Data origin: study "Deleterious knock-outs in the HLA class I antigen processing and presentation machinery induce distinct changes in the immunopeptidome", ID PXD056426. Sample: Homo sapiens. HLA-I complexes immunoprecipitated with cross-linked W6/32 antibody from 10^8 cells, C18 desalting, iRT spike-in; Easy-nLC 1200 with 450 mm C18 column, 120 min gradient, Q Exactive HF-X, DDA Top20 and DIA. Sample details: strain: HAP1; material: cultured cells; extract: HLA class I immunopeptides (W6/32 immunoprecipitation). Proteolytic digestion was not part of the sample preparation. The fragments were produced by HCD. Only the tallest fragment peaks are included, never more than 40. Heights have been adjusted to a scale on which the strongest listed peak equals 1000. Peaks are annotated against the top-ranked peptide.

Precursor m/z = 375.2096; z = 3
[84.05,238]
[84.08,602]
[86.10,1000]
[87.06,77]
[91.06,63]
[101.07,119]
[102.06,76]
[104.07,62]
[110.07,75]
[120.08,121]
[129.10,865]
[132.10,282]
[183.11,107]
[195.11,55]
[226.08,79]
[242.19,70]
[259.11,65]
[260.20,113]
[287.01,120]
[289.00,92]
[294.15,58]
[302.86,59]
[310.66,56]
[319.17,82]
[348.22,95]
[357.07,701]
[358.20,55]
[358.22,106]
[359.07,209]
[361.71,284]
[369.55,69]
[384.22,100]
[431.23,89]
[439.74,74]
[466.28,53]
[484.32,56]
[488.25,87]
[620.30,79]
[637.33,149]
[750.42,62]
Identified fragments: 132.10: y1 +L, 242.19: b2 +KL, 637.33: b5 +HEE, 319.17: b5++, 750.42: b6 +I, 439.74: b7++ +Q, 620.30: b5-NH3, 310.66: b5-NH3++, 431.23: b7-NH3++, 488.25: b8-NH3++, 84.05: imm(E-H2O), 84.08: imm(K-NH3), 86.10: imm(L/I), 87.06: imm(N), 101.07: imm(Q), 102.06: imm(E), 110.07: imm(H)
First choice: KLHEEIQNL (confidence 99%)
Modifications: none; Calculated mass: 1122.6033 Da; Intensity explained: 47%; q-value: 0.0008; Species: Homo sapiens